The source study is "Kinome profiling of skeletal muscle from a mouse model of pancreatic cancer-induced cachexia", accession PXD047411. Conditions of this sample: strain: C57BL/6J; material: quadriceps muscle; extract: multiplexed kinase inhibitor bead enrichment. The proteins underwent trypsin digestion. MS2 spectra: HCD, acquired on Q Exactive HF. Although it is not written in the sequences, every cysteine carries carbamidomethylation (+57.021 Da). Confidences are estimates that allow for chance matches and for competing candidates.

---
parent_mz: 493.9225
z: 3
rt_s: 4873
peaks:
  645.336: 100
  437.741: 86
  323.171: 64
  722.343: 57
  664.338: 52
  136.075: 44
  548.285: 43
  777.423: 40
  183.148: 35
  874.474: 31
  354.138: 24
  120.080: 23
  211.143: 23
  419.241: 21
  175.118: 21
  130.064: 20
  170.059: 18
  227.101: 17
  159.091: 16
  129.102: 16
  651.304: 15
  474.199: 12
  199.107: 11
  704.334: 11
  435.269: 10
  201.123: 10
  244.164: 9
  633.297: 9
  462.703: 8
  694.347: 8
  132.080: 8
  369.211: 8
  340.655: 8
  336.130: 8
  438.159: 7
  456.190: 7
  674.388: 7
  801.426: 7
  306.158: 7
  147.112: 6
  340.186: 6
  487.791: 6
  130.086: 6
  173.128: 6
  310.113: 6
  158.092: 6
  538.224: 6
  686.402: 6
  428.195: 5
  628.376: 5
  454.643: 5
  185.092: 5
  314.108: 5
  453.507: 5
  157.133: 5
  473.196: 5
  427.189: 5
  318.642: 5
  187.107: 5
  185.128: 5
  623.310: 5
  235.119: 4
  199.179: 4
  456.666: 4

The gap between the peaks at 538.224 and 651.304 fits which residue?
They sit 113.080 apart, and that matches leucine or isoleucine (L/I) (residue mass 113.084).

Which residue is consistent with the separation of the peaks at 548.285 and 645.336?
The gap amounts to 97.051; the matching residue is proline (P) at residue mass 97.053.

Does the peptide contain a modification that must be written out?
The answer is no.

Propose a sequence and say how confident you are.
DTHPSLAIPELMR, very strong

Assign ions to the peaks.
y1-NH3 (158.092) | y1 (175.118) | y2 (306.158) | y5++ (323.171) | b3-H2O (336.130) | int IPE (340.186) | b3 (354.138) | int PSLA (369.211) | y3 (419.241) | b5 (538.224) | y4 (548.285) | a6 (623.310) | b6-H2O (633.297) | y5 (645.336) | b6 (651.304) | a7 (694.347) | b7-H2O (704.334) | b7 (722.343)

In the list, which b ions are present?
b3, b5, b6 and b7.

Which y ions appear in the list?
y1, y2, y3, y4 and y5.